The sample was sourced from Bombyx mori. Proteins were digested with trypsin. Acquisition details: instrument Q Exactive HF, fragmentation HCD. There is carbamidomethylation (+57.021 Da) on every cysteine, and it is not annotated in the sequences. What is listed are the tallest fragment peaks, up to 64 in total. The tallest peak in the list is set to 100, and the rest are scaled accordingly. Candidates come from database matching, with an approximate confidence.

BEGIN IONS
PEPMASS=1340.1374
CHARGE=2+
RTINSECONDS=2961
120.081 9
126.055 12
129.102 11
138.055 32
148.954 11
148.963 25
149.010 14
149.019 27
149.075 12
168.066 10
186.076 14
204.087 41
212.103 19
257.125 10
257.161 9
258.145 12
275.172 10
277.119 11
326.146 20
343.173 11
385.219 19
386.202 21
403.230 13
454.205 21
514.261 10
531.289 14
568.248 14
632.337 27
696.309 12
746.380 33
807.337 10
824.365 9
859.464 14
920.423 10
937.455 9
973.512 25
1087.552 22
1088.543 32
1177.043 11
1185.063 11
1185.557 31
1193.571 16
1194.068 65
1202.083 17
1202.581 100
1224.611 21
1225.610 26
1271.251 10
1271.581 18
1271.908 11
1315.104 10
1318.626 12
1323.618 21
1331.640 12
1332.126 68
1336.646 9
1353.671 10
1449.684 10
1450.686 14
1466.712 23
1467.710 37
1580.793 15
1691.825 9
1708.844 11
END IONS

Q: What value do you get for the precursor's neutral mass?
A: Evaluating 2 × (m/z − 1.00728) gives 2678.260 Da.

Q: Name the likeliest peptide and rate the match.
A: FEPNNQNQQINQHNNLNTQQQK [high, 99%]

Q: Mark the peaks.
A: y12 M+1 = 1467.710, y6 = 746.380, y5 = 632.337, y10 M+1 = 1225.610, y8 = 973.512, y12 = 1466.712, y9 = 1087.552, y10 = 1224.611, int PNNQ = 454.205, y3-NH3 = 386.202, int PNN = 326.146, y3-H2O = 385.219, y20++ = 1202.083, y20-NH3++ = 1193.571, y7 = 859.464, y12-NH3 M+1 = 1450.686, y4 = 531.289, int PNNQN = 568.248, y3 = 403.230, int PNNQNQ = 696.309, y2-NH3 = 258.145, y1-H2O = 129.102, b2 = 277.119, y2 = 275.172, y4-NH3 = 514.261, y12-NH3 = 1449.684, y2-H2O = 257.161, Imm-F = 120.081

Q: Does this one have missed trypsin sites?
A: The peptide contains none.

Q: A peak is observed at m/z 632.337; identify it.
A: The ion at m/z 632.337 is y5, corresponding to the last 5 residues (TQQQK), charge 1+.

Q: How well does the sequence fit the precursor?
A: The deviation from the calculated m/z of 1340.1346 is +2.1 ppm.